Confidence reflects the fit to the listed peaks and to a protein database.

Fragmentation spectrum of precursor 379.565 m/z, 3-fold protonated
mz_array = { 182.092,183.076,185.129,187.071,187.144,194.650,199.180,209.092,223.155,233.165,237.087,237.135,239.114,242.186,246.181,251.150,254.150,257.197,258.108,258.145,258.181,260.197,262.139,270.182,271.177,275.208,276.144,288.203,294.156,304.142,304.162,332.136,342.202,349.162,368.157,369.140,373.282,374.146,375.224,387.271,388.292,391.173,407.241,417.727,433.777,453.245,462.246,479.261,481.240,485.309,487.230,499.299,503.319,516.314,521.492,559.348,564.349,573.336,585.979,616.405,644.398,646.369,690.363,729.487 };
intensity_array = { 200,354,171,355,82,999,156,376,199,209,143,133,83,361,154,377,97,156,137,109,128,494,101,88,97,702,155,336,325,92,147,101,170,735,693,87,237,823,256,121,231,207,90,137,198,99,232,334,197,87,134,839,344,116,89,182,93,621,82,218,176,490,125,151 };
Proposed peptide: NGVHIIDLKK (0.99)
Mods: none
Chemical formula: C51H89N15O14
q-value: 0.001
Protein match: Small ribosomal subunit protein uS2 (rpsB, Q8KBK6)
Neutral mass: 1135.673 Da
Order not shown by the fragments: N1-V3
Interpreted peaks:
m/z 194.650: y3 2+
m/z 257.197: y2-H2O
m/z 258.181: y2-NH3
m/z 275.208: y2
m/z 294.156: internal GVH
m/z 342.202: internal IID
m/z 388.292: y3
m/z 391.173: b4-NH3
m/z 407.241: internal GVHI
m/z 433.777: y7 2+
m/z 479.261: internal HIID
m/z 485.309: y4-H2O
m/z 503.319: y4
m/z 616.405: y5
m/z 729.487: y6

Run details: The origin of the sample is Chlorobaculum tepidum TLS. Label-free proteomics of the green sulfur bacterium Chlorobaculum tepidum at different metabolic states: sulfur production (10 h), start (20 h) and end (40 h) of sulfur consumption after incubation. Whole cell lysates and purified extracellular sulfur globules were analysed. Conditions of this sample: material: extracellular sulfur globules; time: 40 hours post incubation. Proteolysis: trypsin. Acquired with HCD fragmentation.